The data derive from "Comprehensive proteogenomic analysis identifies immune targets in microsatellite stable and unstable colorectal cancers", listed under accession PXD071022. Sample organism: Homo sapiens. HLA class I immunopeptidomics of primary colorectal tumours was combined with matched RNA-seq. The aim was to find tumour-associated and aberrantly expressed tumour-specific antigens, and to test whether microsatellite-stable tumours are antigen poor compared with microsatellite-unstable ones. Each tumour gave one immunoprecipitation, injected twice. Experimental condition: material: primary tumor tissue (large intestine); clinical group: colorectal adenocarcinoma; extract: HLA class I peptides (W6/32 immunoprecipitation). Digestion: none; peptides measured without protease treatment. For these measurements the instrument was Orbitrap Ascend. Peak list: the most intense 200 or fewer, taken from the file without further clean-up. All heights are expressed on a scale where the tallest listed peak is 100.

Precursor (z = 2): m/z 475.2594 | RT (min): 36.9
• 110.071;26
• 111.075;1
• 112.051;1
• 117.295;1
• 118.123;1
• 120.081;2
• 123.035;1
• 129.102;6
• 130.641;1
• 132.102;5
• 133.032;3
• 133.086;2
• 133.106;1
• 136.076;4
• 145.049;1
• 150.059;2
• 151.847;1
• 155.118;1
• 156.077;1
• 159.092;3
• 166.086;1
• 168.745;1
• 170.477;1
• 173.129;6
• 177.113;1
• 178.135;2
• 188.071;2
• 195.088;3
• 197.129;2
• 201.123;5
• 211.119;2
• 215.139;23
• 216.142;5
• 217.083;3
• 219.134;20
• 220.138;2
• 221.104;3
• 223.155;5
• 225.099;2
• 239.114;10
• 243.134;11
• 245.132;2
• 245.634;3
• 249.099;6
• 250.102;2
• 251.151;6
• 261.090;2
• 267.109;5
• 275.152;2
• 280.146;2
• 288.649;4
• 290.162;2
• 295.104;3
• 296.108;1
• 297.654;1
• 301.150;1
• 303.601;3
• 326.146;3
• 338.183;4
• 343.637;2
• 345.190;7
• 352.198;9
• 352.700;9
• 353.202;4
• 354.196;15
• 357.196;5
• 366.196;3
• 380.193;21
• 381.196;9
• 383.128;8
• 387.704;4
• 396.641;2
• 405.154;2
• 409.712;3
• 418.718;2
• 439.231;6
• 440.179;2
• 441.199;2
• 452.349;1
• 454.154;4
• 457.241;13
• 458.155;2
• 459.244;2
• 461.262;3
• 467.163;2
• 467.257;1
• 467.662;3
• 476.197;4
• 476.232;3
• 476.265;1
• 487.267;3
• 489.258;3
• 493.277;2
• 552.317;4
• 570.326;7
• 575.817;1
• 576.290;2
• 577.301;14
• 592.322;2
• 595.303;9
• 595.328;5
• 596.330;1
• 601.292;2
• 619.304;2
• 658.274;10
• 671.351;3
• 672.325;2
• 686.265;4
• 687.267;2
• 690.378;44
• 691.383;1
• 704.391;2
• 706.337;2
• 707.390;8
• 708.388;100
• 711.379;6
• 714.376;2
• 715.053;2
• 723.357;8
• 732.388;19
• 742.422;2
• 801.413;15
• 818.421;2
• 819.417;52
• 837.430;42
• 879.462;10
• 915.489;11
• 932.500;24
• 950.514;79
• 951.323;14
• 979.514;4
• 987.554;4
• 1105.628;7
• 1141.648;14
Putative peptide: IEHITHSL
ID confidence: 0.70
Alternatives: LEHITHSL (prob. 0.30)
Identified fragments (top candidate):
110.07	immonium H
215.14	a2
380.19	b3
219.13	y2
354.20	y6^2
457.24	y4
243.13	b2
381.20	b3 iso1
352.20	a3
707.39	y6
345.19	y6-H2O^2
570.33	y5
439.23	y4-H2O
132.10	y1
201.12	y2-H2O
216.14	a2 iso1
338.18	y3-H2O
353.20	a3 iso1
552.32	y5-H2O
366.20	b6^2
409.71	b7^2
326.15	internal-THS
489.26	internal-HITH
418.72	y7^2
220.14	y2 iso1
818.42	b7
493.28	b4
111.08	immonium H iso1
133.11	y1 iso1